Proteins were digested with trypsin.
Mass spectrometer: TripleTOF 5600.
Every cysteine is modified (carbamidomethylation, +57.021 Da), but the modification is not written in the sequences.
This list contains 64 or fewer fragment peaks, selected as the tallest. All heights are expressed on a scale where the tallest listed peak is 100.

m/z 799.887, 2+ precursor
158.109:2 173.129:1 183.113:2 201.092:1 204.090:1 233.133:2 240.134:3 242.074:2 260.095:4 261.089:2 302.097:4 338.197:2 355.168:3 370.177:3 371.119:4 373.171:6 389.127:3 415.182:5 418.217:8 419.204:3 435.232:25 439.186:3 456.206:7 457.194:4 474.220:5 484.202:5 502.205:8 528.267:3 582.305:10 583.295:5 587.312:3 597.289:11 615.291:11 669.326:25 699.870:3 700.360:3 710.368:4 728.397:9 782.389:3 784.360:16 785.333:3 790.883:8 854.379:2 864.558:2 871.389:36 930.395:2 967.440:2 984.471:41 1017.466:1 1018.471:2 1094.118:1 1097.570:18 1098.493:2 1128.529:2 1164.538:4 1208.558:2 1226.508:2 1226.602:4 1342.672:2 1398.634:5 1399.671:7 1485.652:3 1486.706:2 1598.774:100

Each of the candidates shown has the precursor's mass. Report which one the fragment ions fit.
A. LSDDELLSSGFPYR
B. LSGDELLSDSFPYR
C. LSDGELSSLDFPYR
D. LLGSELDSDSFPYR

The answer is B. How many b and y ions does each candidate match? 5 for A, 15 for B, 11 for C and 8 for D.

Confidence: near certain, 99%
Peak labels:
- 173.129: a2
- 183.113: b2-H2O
- 240.134: b3-H2O
- 302.097: internal GDE
- 355.168: b4-H2O
- 373.171: b4
- 389.127: internal SGDE
- 415.182: internal GDEL
- 435.232: y3
- 474.220: a5
- 484.202: b5-H2O
- 502.205: b5
- 582.305: y4
- 597.289: b6-H2O
- 615.291: b6
- 669.326: y5
- 710.368: b7-H2O
- 728.397: b7
- 784.360: y6
- 790.883: precursor-H2O^2+
- 854.379: y7-NH3
- 871.389: y7
- 967.440: y8-NH3
- 984.471: y8
- 1017.466: b10
- 1097.570: y9
- 1164.538: b11
- 1226.602: y10
- 1398.634: y12
- 1485.652: y13